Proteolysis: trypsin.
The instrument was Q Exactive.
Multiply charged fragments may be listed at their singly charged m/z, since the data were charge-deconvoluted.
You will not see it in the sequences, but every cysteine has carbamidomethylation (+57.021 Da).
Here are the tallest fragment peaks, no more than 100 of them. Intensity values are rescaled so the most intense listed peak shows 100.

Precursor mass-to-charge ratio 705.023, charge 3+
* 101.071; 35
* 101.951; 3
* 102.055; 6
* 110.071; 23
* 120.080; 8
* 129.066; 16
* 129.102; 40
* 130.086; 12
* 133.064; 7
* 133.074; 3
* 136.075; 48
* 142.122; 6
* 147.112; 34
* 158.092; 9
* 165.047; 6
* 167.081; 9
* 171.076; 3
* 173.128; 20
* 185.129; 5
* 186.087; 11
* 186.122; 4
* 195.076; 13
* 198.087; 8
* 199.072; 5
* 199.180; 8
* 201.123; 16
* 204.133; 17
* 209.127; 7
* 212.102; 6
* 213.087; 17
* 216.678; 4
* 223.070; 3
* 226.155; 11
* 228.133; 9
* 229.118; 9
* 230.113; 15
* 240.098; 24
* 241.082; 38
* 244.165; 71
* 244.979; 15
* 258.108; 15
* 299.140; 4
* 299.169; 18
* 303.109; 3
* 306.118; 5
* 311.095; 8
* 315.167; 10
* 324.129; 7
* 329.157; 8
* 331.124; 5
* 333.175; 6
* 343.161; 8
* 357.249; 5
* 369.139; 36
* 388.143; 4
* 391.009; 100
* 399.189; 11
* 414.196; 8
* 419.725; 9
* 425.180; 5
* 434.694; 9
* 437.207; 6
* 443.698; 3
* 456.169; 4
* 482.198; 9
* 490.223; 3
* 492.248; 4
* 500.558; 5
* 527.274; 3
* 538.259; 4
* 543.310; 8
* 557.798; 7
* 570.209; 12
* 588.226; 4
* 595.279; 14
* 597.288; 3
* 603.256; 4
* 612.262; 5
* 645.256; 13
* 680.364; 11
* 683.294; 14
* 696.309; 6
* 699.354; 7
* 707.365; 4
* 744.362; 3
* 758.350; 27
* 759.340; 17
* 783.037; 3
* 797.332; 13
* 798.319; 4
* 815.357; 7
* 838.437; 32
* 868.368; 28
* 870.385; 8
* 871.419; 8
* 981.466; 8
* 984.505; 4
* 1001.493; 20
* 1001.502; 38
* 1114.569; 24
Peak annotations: y2+ = 244.165; imm Y = 136.075; y1-H2O+ = 129.102; y9+ = 1001.502; b2-NH3+ = 241.082; b3-NH3+ = 369.139; a1+ = 101.071; y1+ = 147.112; y8+ = 838.437; b8-H2O+ = 868.368; y10+ = 1114.569; b2-H2O+ = 240.098; imm H = 110.071; int. INA = 299.169; int. DI-CO = 201.123; b2+ = 258.108; a2+ = 230.113; b6-H2O+ = 683.294; b7-H2O+ = 797.332; b5-H2O+ = 570.209; y1-NH3+ = 130.086; y2-H2O+ = 226.155; y6+ = 680.364; int. NA = 186.087; int. IN = 228.133; int. DI = 229.118; int. NA-CO = 158.092; y8++ = 419.725; b16-NH3++ = 870.385; b9-H2O+ = 981.466; int. DINA = 414.196; y5+ = 543.310; int. DIN = 343.161; y10++ = 557.798; int. HGE = 324.129; precursor-NH3+++ = 699.354; b7+ = 815.357; imm E = 102.055; int. QSD = 331.124; y3+ = 357.249; int. HGE-H2O = 306.118; int. AL = 185.129; b5+ = 588.226; b4-NH3+ = 456.169; b7-NH3+ = 798.319; y9-H2O++ = 492.248
Candidates:
1) QEQSDINALIYGTHGEIPK 99%
Elemental formula: C92H145N25O32
Calculated monoisotopic mass: 2112.0487 Da
Matched intensity: 59%
Backbone bonds with an ion: 11 of 18
Neutral mass: 2112.047 Da
Order not shown by the fragments: Q1-E2, Q3-D5, I6-N7, A8-L9, G12-T13, G15-E16